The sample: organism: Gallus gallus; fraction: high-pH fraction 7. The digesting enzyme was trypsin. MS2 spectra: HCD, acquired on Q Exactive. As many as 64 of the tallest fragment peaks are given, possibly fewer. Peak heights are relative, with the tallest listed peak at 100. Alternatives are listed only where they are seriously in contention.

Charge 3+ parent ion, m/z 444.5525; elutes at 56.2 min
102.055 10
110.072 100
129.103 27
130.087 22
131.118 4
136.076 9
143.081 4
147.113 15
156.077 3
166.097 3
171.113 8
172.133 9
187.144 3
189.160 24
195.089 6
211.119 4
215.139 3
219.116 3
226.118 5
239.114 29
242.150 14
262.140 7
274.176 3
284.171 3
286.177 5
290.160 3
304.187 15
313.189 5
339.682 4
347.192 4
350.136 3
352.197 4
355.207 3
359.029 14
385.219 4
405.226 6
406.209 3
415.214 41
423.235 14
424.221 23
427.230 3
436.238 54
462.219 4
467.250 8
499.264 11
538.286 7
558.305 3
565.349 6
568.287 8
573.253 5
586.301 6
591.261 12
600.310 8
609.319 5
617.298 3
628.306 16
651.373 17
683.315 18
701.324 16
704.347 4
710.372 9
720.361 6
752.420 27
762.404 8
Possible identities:
#1 RLDNELEDAEK, 0.90
PTMs: none | Elemental formula: C54H90N16O23 | Calculated mass: 1330.6365 Da | Precursor error: -0.6 ppm | Bonds covered: 7 of 10 | Protein: 26S proteasome non-ATPase regulatory subunit 6 (PSMD6, A0A8V0Z6E1) | Position in protein: 83-93 | Organism: Gallus gallus | Neutral mass: 1330.636 Da | Order not fixed by the main ion series: R1-D3, A9-E10
Peak annotations:
m/z 129.103: y1-H2O
m/z 130.087: y1-NH3
m/z 628.306: b5
m/z 147.113: y1
m/z 591.261: y5
m/z 499.264: b4
m/z 102.055: immonium E
m/z 600.310: a5
m/z 573.253: y5-H2O
m/z 704.347: y6
m/z 385.219: b3
m/z 462.219: y4
m/z 347.192: y3